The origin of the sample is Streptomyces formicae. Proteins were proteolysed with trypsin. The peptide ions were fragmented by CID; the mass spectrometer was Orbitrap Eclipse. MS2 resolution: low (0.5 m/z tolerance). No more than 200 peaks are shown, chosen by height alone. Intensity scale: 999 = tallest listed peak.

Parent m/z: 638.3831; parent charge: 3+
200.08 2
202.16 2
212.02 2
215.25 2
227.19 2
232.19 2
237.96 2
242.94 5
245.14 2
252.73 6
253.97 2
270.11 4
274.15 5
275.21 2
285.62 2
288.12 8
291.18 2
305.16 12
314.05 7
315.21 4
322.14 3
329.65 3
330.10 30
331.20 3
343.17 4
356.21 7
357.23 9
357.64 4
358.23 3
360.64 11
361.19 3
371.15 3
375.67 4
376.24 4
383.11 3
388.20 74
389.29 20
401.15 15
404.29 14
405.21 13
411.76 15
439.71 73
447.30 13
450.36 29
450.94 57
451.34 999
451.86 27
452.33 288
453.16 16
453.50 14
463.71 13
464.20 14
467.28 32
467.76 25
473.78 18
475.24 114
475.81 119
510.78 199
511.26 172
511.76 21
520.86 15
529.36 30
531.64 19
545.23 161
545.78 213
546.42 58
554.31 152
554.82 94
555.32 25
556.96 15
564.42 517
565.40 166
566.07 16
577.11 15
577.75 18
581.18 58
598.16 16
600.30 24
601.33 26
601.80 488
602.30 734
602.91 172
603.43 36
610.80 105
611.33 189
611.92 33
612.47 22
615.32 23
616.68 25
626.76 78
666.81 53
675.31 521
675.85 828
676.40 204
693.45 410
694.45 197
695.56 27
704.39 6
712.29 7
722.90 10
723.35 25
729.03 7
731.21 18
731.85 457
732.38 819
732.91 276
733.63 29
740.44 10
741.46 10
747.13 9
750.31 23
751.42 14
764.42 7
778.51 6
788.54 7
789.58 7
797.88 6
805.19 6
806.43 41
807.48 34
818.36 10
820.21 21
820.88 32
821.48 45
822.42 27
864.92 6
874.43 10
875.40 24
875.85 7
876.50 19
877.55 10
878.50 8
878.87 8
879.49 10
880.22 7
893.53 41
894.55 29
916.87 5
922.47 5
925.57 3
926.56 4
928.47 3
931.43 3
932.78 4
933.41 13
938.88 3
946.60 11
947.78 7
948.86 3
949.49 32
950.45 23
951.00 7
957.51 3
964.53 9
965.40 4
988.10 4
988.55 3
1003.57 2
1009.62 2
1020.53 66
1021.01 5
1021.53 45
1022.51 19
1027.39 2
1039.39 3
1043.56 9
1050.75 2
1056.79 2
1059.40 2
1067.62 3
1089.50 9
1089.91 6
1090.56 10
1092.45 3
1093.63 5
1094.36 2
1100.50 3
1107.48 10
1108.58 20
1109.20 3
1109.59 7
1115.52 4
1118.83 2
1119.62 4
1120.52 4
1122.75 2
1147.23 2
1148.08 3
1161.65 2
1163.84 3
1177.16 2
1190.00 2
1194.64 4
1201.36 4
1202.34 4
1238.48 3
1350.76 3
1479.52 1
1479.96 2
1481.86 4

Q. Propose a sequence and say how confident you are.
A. (tmtpro)-VQAFAGAASLELK(tmtpro)
ID confidence: 99%
Next best: none found

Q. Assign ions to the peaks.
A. 439.71 is b6++, 451.34 is y1+, 475.24 is b7++, 510.78 is b8++, 545.23 is b9-H2O++, 554.31 is b9++, 564.42 is y2+, 565.40 is y2+ M+1, 601.80 is b10-H2O++, 611.33 is b10++, 675.85 is b11++, 693.45 is y3+, 694.45 is y3+ M+1, 731.85 is b12++, 750.31 is b4+, 751.42 is b4+ M+1, 806.43 is y4+, 821.48 is b5+, 822.42 is b5+ M+1, 893.53 is y5+, 894.55 is y5+ M+1, 949.49 is b7+, 950.45 is b7+ M+1, 1020.53 is b8+

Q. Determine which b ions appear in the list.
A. b4, b5, b6, b7, b8, b9, b10, b11 and b12.

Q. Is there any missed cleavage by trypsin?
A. It has none.